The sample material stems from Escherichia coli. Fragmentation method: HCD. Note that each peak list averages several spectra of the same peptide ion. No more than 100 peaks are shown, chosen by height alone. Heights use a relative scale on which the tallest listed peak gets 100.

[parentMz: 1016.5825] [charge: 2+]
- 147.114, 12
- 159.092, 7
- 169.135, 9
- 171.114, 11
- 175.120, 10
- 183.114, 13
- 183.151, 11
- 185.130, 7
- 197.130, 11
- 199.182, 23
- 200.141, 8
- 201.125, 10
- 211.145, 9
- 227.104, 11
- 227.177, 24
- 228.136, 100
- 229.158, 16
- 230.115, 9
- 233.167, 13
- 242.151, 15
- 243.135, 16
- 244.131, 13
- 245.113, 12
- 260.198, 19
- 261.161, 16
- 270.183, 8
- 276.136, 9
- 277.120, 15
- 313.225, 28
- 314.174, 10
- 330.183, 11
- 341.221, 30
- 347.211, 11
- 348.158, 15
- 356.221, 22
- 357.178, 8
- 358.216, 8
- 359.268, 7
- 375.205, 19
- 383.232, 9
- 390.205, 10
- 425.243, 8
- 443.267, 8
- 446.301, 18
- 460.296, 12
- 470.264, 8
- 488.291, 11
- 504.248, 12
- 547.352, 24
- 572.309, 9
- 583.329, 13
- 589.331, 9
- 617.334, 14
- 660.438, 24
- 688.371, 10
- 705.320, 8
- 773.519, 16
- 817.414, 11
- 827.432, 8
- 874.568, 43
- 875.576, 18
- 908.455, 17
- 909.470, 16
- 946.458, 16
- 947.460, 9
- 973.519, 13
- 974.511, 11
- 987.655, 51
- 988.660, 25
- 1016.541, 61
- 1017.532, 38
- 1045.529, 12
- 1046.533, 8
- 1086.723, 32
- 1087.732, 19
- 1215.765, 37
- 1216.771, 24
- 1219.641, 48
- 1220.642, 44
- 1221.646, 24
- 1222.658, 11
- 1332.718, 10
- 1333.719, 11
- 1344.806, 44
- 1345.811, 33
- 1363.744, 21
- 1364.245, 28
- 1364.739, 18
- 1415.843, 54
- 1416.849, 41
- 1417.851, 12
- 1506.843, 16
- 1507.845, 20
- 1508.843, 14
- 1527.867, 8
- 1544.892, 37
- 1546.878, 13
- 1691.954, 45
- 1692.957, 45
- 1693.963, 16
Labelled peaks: 147.114: y1 +K | 260.198: y2 +L | 359.268: y3 +V | 446.301: y4 +S | 547.352: y5 +T | 660.438: y6 +L | 773.519: y7 +L | 874.568: y8 +T | 987.655: y9 +I | 1086.723: y10 +V | 1215.765: y11 +E | 1344.806: y12 +E | 1415.843: y13 +A | 1544.892: y14 +E | 1691.954: y15 +F | 228.136: b3 +AGV | 341.221: b4 +I | 488.291: b5 +F | 617.334: b6 +E | 688.371: b7 +A | 817.414: b8 +E | 946.458: b9 +E | 1045.529: b10 +V | 1527.867: y14-17 | 200.141: a3 | 313.225: a4 | 460.296: a5 | 589.331: a6 | 1017.532: a10 | 199.182: int. LL-28 | 227.177: int. LL | 233.167: int. IF-28 | 261.161: int. IF | 270.183: int. GVI | 277.120: int. FE | 348.158: int. FEA | 390.205: int. IFE | 875.576: y8 13C | 947.460: b9 13C | 988.660: y9 13C | 1046.533: b10 13C | 1087.732: y10 13C | 1216.771: y11 13C | 1345.811: y12 13C | 1416.849: y13 13C | 1417.851: y13 13C2 | 1692.957: y15 13C | 1693.963: y15 13C2
Peptide call: AGVIFEAEEVITLLTSVLK, probability 99%
Mods: none | Share of listed intensity explained: 60% | Backbone bonds with an ion: 16 of 18 | Protein match: Protein SopB (sopB, P62558)